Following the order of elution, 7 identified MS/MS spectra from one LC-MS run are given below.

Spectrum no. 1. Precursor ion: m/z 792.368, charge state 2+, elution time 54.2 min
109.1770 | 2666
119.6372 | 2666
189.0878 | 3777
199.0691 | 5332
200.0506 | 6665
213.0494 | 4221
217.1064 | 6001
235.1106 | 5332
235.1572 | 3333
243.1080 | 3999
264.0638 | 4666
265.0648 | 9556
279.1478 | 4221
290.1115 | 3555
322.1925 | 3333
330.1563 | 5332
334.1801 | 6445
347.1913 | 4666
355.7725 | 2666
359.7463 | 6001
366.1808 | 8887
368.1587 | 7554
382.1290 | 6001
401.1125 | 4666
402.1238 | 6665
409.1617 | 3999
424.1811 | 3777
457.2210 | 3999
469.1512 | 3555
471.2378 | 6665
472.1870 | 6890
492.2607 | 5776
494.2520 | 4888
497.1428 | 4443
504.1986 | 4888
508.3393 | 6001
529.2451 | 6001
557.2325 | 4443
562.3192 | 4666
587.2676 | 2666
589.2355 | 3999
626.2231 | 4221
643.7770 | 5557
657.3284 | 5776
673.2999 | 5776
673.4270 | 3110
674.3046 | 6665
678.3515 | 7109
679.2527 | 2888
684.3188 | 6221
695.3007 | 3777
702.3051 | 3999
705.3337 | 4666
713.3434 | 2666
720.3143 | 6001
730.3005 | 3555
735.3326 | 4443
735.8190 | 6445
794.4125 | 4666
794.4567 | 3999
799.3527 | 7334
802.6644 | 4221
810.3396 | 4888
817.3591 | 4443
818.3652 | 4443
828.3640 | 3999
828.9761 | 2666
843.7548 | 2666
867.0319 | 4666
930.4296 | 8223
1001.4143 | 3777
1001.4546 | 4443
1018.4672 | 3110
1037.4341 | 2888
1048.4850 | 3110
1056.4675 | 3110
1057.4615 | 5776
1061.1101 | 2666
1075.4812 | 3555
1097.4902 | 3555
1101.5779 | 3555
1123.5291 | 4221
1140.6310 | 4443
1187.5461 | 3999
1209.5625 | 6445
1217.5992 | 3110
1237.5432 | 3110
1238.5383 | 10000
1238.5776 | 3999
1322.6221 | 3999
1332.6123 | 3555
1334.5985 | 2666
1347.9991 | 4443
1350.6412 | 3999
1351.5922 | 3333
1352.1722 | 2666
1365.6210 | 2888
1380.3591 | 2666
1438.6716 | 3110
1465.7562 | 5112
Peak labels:
mz,ion
347.1913,y3 +LSQ
366.1808,b3 +DIH
529.2451,b4 +Y
673.2999,b6 +GS
817.3591,b8 +GS
930.4296,b9 +L
1237.5432,b12 +SGY
1350.6412,b13 +L
799.3527,b8-H2O
1056.4675,b11-H2O
1332.6123,b13-H2O
1209.5625,a12
818.3652,b8 isotope
Peptide: DIHYGSGSLSGYLSQ
Estimated confidence: 90%
Other contenders: nothing close
Mods: none; Bond coverage: 7 of 14; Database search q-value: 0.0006; Measured neutral mass: 1582.721 Da; Stretches of unproven order: D1-H3, G5-S6, G7-S8, S10-Y12, S14-Q15

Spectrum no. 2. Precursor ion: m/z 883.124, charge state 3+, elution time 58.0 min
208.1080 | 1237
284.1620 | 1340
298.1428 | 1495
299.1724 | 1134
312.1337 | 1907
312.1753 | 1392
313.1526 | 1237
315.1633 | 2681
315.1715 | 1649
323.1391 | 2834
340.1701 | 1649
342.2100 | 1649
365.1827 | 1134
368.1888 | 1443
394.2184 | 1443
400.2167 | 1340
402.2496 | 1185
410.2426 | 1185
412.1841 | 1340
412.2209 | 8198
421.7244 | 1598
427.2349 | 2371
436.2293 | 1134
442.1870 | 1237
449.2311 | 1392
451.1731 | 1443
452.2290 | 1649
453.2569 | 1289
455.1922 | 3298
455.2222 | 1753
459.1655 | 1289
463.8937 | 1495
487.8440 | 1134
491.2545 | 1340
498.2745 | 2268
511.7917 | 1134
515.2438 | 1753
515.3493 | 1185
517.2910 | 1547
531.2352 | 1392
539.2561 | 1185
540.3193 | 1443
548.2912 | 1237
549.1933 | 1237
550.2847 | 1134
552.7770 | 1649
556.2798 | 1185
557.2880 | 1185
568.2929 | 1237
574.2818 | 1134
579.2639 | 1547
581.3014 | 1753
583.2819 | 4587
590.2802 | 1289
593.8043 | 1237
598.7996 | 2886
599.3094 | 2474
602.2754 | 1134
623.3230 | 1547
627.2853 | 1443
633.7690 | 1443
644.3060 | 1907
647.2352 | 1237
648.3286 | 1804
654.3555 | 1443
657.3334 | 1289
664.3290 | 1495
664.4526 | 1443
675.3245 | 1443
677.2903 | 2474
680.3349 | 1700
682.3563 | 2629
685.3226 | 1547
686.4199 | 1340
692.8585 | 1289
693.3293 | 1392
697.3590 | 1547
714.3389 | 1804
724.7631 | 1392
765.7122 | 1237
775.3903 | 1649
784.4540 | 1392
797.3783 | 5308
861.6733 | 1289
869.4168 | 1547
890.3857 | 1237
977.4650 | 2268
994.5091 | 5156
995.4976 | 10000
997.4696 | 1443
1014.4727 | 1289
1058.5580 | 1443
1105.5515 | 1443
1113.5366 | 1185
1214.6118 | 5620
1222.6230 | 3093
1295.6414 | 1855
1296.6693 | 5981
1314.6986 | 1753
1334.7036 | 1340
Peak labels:
mz,ion
315.1633,y3 +PQA
412.2209,y4 +P
540.3193,y5 +K
654.3555,y6 +N
449.2311,y8 2+ +EN
994.5091,y9 +P
1334.7036,y12 +IVQ
515.2438,b5
714.3389,b7 +QA
1014.4727,b10 +TAQ
1113.5366,b11 +V
1214.6118,b12 +T
298.1428,y3-NH3
977.4650,y9-NH3
552.7770,y10-H2O 2+
1058.5580,y20-NH3 2+
797.3783,b8-H2O
869.4168,b9-NH3
997.4696,b10-NH3
1295.6414,b13-H2O
299.1724,int(IGQ)
400.2167,int(TIGQ)
583.2819,int(PENNK)
680.3349,int(PENNKP)
Peptide: DTIGQQATAQVTVIVQPENNKPPQA
Estimated confidence: 99%
Other contenders: nothing close
Mods: none; Bond coverage: 12 of 24; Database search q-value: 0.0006; Measured neutral mass: 2646.350 Da; Stretches of unproven order: D1-Q5, Q6-A7, T8-Q10, I14-Q16, E18-N19, P23-A25

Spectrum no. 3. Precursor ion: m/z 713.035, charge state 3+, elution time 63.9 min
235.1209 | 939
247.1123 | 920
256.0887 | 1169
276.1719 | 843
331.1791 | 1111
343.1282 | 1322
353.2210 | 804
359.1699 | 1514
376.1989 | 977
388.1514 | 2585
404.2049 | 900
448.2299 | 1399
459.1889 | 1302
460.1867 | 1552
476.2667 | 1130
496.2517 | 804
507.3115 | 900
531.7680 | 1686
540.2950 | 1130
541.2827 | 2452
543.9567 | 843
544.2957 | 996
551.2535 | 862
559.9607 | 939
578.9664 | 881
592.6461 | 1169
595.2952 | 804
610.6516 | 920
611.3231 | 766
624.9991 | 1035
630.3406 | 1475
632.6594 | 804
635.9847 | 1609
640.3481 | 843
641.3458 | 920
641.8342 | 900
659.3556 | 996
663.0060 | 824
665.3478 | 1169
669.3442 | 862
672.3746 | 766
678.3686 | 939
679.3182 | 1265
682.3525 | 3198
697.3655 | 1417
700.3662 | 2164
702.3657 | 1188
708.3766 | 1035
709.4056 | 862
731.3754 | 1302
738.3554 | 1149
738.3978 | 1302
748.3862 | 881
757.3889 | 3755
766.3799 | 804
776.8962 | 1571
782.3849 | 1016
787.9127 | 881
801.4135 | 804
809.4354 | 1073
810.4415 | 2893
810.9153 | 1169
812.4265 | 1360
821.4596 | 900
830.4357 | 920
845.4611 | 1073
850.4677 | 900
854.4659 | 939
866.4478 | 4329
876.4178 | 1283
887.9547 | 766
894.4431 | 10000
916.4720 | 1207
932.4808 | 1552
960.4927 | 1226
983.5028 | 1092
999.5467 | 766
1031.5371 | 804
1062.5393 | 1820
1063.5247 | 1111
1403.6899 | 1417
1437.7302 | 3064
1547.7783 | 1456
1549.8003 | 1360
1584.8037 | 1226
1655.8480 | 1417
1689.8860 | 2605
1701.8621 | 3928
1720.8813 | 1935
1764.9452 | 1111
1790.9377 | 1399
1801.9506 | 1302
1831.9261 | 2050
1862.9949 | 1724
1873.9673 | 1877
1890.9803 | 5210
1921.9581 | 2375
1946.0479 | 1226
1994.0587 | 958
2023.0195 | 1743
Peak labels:
mz,ion
247.1123,y2 +MP
1437.7302,y14
932.4808,y18 2+
388.1514,b4
459.1889,b5 +A
700.3662,b7 +KI
757.3889,b8 +G
894.4431,b9 +H
496.2517,b10 2+ +P
1062.5393,b11 +A
531.7680,b11 2+
1720.8813,b17
1890.9803,b19 +AV
960.4927,y9-H2O
256.0887,b3-H2O
682.3525,b7-H2O
876.4178,b9-H2O
1403.6899,b14-NH3
766.3799,b15-NH3 2+
801.4135,b16-H2O 2+
887.9547,b18-NH3 2+
1873.9673,b19-NH3
866.4478,a9
1862.9949,a19
359.1699,int(PNF)
659.3556,int(PNFKAT)
Peptide: (ac)-SSGNAKIGHPAPNFKATAVMP
Estimated confidence: 99%
Other contenders: nothing close
Mods: acetylation on the N-terminus; Bond coverage: 10 of 20; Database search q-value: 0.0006; Measured neutral mass: 2136.083 Da; Stretches of unproven order: S1-G3, K6-I7, P12-T17, A18-V19, M20-P21

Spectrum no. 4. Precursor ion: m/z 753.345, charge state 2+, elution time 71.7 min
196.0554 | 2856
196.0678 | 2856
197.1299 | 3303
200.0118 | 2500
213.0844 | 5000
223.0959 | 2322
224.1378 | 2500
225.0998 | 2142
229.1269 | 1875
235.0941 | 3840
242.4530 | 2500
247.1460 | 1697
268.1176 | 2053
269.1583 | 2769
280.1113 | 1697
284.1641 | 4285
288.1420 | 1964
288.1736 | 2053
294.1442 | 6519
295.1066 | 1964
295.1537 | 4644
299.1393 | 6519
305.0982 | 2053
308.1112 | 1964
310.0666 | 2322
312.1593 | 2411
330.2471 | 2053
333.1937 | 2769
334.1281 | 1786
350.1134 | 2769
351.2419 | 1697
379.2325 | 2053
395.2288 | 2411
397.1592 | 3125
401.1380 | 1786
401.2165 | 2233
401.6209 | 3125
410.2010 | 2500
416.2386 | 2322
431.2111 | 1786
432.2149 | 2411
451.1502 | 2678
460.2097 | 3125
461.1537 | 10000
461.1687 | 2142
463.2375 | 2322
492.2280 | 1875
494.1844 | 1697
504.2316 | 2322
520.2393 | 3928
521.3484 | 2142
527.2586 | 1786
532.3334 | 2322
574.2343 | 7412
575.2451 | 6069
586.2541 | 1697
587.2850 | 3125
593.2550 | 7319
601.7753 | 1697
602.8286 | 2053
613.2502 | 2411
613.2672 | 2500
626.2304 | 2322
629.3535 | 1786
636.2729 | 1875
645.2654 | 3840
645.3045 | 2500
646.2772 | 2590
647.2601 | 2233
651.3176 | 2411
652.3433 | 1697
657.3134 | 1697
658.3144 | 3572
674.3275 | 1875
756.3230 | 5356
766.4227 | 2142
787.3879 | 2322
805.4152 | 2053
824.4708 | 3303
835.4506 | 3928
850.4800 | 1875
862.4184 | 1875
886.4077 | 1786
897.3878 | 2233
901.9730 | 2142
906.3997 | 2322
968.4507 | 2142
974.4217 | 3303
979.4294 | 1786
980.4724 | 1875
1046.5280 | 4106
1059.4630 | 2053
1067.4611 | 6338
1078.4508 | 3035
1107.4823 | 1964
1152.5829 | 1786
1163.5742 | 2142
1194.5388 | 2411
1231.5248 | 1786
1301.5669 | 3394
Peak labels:
mz,ion
431.2111,y7 2+
1194.5388,y10 +C[+45.9877]LA
213.0844,b2 +DP
312.1593,b3 +V
461.1537,b4 +C[+45.9877]
574.2343,b5 +L
645.2654,b6 +A
1067.4611,b9 +KMY
294.1442,b3-H2O
886.4077,b8-H2O
284.1641,a3
Peptide: DPVC[+45.9877]LAKMYYSAV
Estimated confidence: 90%
Other contenders: nothing close
Measured neutral mass: 1504.675 Da

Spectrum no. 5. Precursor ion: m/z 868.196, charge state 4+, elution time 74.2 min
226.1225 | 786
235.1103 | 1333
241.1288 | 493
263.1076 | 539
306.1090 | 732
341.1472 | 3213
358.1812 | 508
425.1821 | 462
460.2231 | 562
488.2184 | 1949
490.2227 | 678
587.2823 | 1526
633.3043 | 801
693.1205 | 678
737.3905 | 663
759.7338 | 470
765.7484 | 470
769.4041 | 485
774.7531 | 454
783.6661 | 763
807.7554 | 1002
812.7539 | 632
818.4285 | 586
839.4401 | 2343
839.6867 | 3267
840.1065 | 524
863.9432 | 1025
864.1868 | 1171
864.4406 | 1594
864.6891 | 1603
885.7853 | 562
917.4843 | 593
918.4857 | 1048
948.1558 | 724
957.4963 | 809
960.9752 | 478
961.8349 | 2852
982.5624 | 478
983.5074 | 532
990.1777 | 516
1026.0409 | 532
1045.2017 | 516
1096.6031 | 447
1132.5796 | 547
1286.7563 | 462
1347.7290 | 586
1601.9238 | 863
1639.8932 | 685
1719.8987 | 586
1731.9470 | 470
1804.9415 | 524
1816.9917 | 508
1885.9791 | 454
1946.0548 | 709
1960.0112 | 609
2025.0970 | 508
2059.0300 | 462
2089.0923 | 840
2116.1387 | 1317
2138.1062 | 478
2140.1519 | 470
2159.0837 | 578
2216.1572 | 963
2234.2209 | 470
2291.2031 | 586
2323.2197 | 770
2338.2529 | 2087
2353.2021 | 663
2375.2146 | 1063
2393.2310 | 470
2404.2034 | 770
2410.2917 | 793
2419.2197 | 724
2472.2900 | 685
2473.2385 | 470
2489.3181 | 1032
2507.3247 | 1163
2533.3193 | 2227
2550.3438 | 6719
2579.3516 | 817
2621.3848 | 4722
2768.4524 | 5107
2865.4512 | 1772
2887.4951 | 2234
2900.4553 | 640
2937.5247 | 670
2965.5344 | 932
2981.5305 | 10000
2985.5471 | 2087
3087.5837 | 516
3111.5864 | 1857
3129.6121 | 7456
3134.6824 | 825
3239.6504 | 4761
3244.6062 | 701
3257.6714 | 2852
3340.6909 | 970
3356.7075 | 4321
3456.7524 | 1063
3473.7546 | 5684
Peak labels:
mz,ion
1286.7563,y11
982.5624,y16 2+
2338.2529,y20
818.4285,y21 3+ +D
2550.3438,y22 +P
2621.3848,y23 +A
2768.4524,y24 +F
961.8349,y25 3+ +D
3129.6121,y27 +FV
3257.6714,y28 +Q
839.4401,y29 4+ +P
341.1472,b3 +DPQ
488.2184,b4 +F
587.2823,b5 +V
2234.2209,y19-NH3
2533.3193,y22-NH3
2865.4512,y25-H2O
2965.5344,y26-NH3
3111.5864,y27-H2O
3239.6504,y28-H2O
863.9432,parent-NH3 4+
839.6867,y29 4+ isotope
864.1868,parent-NH3 4+ isotope
864.4406,parent-NH3 4+ 2nd isotope
864.6891,parent-NH3 4+ 3rd isotope
Peptide: DPQFVDFAPDSTGEYRTTRPIGTRYLTRPL
Estimated confidence: 90%
Other contenders: nothing close
Mods: none; Bond coverage: 12 of 29; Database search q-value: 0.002; Measured neutral mass: 3468.755 Da; Stretches of unproven order: S11-E14, Y15-R19, P20-L30

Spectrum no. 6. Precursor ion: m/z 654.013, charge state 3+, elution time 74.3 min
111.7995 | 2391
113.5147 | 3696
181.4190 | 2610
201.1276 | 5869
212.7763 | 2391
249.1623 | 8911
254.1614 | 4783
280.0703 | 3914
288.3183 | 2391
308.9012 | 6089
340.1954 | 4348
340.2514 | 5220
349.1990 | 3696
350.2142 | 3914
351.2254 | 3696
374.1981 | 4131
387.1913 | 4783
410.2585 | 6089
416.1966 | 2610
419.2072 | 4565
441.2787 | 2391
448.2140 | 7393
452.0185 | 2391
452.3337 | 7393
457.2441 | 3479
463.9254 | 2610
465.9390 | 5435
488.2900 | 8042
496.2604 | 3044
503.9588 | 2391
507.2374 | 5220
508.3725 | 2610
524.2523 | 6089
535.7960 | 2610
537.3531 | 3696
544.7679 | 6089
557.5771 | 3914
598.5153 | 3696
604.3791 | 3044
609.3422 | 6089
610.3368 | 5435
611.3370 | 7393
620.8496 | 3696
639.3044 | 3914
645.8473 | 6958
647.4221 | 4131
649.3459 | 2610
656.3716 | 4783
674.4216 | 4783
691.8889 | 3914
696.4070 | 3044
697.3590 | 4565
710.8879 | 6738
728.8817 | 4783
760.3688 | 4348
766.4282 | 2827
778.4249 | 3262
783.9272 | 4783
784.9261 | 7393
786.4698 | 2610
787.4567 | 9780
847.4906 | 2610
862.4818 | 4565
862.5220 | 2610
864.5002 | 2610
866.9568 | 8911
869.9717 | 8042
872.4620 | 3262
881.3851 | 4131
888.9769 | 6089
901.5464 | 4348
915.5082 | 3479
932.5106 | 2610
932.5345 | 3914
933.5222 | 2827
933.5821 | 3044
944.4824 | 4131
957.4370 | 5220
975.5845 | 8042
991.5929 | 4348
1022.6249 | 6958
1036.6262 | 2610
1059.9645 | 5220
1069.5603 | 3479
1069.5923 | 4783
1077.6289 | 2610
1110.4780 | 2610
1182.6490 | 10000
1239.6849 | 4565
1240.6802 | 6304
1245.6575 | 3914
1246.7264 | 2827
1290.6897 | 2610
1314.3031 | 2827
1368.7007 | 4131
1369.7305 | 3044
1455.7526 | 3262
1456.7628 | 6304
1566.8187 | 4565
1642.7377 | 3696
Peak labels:
mz,ion
932.5106,y8
1069.5923,y9 +H
1182.6490,y10 +L
1239.6849,y11 +G
1368.7007,y12 +E
1455.7526,y13 +S
784.9261,y14 2+ +I
915.5082,y8-NH3
611.3370,y11-H2O 2+
888.9769,b16-H2O 2+
933.5222,y8 isotope
1240.6802,y11 isotope
Peptide: DLYISEGLHPRIITEGF
Estimated confidence: 90%
Other contenders: nothing close
Mods: none; Bond coverage: 7 of 16; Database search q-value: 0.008; Measured neutral mass: 1959.017 Da; Stretches of unproven order: D1-Y3, P10-F17

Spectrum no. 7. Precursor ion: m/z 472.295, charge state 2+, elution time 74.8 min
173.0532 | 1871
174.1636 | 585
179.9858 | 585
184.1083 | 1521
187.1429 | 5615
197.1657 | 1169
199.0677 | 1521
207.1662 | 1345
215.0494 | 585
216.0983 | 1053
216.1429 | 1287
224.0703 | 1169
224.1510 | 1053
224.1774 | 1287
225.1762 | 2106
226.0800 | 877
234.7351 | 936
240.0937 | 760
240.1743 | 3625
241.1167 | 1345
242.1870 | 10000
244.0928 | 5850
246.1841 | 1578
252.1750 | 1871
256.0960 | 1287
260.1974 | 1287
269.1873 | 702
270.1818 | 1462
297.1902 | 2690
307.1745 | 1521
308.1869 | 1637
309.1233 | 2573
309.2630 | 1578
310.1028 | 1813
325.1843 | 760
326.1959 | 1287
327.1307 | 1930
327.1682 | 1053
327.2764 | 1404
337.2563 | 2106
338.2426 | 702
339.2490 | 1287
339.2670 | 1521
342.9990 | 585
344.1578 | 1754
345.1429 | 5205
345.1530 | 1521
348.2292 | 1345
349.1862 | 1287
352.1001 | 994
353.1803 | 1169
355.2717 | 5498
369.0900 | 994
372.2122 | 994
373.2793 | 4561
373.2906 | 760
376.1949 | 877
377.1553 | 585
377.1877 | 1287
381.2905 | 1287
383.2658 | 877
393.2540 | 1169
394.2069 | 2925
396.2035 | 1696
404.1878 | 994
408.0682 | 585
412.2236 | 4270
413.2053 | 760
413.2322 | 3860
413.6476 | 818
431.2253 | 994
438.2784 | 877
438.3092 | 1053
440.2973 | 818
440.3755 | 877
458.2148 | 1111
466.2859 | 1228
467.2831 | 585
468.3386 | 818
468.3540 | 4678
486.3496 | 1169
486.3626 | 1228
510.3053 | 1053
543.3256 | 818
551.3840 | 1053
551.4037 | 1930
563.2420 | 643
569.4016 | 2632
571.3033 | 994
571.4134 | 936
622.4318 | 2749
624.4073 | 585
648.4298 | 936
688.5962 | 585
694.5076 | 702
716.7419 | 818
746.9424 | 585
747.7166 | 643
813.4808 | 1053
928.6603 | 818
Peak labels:
mz,ion
373.2793,y3 +KLL
486.3626,y4 +L
173.0532,b2 +DG
244.0928,b3 +A
345.1429,b4 +T
571.3033,b6 +IL
355.2717,y3-H2O
468.3540,y4-H2O
226.0800,b3-H2O
327.1307,b4-H2O
216.0983,a3
Peptide: DGATILKLL
Estimated confidence: 90%
Other contenders: nothing close
Mods: none; Bond coverage: 5 of 8; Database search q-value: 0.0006; Measured neutral mass: 942.575 Da; Stretches of unproven order: D1-G2, K7-L9

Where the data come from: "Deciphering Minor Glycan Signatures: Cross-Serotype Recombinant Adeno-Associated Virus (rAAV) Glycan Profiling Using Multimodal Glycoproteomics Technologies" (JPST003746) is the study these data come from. Recorded for this sample: organism: adeno-associated virus (recombinant vector); strain: AAV serotype 5; material: purified recombinant AAV vector preparation. The digesting enzyme was Asp-N. The measurements were made on timsTOF fleX MALDI-2.